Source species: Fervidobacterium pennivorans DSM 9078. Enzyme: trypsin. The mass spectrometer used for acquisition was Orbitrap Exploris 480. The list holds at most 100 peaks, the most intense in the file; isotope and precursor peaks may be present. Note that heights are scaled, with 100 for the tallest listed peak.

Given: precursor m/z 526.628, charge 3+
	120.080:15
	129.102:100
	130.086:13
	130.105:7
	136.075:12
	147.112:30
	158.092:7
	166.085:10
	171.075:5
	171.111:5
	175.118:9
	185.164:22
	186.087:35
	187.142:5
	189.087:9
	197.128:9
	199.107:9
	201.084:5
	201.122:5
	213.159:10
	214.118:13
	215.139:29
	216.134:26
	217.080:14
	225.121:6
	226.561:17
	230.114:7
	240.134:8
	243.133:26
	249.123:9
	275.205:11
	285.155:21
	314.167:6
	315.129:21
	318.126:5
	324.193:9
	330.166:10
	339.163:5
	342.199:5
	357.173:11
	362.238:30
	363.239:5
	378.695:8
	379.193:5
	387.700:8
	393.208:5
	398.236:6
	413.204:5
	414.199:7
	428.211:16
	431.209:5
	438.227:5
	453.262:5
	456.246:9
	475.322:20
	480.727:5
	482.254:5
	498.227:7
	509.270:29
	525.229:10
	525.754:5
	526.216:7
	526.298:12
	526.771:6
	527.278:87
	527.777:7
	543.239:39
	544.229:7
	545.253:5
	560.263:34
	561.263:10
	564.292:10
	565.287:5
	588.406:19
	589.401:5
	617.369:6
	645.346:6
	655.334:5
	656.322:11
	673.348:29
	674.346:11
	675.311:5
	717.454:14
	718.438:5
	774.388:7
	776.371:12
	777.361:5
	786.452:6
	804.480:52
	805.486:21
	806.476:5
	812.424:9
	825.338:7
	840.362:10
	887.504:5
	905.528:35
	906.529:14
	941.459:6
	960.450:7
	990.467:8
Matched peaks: 147.112 is y1, 275.205 is y2, 362.238 is y3, 475.322 is y4, 588.406 is y5, 717.454 is y6, 804.480 is y7, 905.528 is y8, 453.262 is y8++, 216.134 is b2, 560.263 is b5, 673.348 is b6, 774.388 is b7, 387.700 is b7++, 990.467 is b9, 129.102 is y1-H2O, 130.086 is y1-NH3, 887.504 is y8-H2O, 199.107 is b2-NH3, 428.211 is b4-H2O, 543.239 is b5-NH3, 655.334 is b6-H2O, 656.322 is b6-NH3, 378.695 is b7-H2O++, 318.126 is internal SET, 330.166 is internal SEL, 431.209 is internal ITSE, 130.105 is y1-H2O 13C, 363.239 is y3 13C, 379.193 is b7-H2O++ 13C, 561.263 is b5 13C, 674.346 is b6 13C, 805.486 is y7 13C, 906.529 is y8 13C
Best match: KSETNITSELISKK
Assignment confidence: confident, 99%
Elemental formula: C67H120N18O25
Theoretical neutral mass: 1576.8672 Da
Bond coverage: 10 of 13
Taxon: Fervidobacterium pennivorans
Measured neutral mass: 1576.862 Da